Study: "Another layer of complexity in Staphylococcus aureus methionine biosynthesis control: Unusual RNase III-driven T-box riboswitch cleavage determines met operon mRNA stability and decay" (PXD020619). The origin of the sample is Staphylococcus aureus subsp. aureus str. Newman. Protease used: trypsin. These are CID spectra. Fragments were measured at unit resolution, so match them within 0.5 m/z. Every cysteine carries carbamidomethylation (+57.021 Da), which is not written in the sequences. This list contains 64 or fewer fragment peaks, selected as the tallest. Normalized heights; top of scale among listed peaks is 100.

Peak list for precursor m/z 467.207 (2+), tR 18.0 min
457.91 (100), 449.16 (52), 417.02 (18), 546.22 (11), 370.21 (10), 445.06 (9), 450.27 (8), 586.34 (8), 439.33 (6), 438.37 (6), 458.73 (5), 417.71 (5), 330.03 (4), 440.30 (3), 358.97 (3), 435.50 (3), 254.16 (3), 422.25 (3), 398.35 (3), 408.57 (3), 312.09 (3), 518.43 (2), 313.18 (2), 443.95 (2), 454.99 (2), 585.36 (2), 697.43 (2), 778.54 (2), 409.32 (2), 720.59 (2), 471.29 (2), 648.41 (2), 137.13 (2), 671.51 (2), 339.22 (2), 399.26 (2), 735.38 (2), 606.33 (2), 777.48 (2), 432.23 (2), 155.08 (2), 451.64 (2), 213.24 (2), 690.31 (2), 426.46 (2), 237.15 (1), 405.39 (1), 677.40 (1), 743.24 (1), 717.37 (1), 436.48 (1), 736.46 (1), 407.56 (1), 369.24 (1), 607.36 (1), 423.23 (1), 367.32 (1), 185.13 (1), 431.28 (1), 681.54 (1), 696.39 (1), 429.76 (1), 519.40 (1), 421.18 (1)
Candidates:
1) ESMDTGSAK[Label:13C(6)15N(2)]: 0.99
Modified residues: a heavy SILAC label on K9
Chemical formula: C29[13C]6H60N8[15N]2O17S
Theoretical neutral mass: 932.4001 Da
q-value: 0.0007
Source protein: Foldase protein PrsA (prsA, A6QI23)
Organism: Staphylococcus aureus
Stretches of unproven order: E1-M3, D4-T5, G6-K9
Peak annotations: {"370.21": "y4", "586.34": "y6", "330.03": "b3-H2O", "445.06": "b4-H2O", "546.22": "b5-H2O", "457.91": "p-H2O++"}